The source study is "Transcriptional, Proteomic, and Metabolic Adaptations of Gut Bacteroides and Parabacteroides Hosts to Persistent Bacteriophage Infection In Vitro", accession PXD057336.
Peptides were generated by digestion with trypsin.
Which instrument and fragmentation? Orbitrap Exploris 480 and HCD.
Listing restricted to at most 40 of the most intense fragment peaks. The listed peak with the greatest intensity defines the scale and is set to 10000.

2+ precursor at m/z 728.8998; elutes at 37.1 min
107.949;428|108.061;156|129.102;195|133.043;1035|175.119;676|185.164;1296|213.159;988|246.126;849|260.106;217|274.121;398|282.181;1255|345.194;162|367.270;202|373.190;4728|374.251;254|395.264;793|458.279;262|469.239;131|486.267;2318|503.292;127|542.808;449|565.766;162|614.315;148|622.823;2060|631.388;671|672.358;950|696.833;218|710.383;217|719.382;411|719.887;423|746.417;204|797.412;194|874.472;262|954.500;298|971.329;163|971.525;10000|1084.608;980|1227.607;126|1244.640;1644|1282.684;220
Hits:
1) IVC(cam)IPQDKEAKR: 0.99
Modified residues: carbamidomethylation on C3
Elemental formula: C62H109N19O19S
Theoretical neutral mass: 1455.7868 Da
Precursor error: -1.2 ppm
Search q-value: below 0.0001
Order not fixed by the main ion series: A10-K11
Fragment matches:
107.949;428 "?"|108.061;156 "?"|129.102;195 "?"|133.043;1035 "Imm-C(cam)"|175.119;676 "y1"|185.164;1296 "a2"|213.159;988 "b2"|246.126;849 "internal C(cam)I-CO"|260.106;217 "internal VC(cam)"|274.121;398 "internal C(cam)I"|282.181;1255 "?"|345.194;162 "a3"|367.270;202 "?"|373.190;4728 "b3"|374.251;254 "y3"|395.264;793 "?"|458.279;262 "?"|469.239;131 "b8-NH3²⁺"|486.267;2318 "?"|503.292;127 "y4"|542.808;449 "y9²⁺"|565.766;162 "?"|614.315;148 "y10-NH3²⁺"|622.823;2060 "y10²⁺"|631.388;671 "y5"|672.358;950 "y11²⁺"|696.833;218 "?"|710.383;217 "?"|719.382;411 "?"|719.887;423 "prec-H2O²⁺"|746.417;204 "y6"|797.412;194 "?"|874.472;262 "y7"|954.500;298 "b8"|971.329;163 "?"|971.525;10000 "y8"|1084.608;980 "y9"|1227.607;126 "y10-NH3"|1244.640;1644 "y10"|1282.684;220 "b11"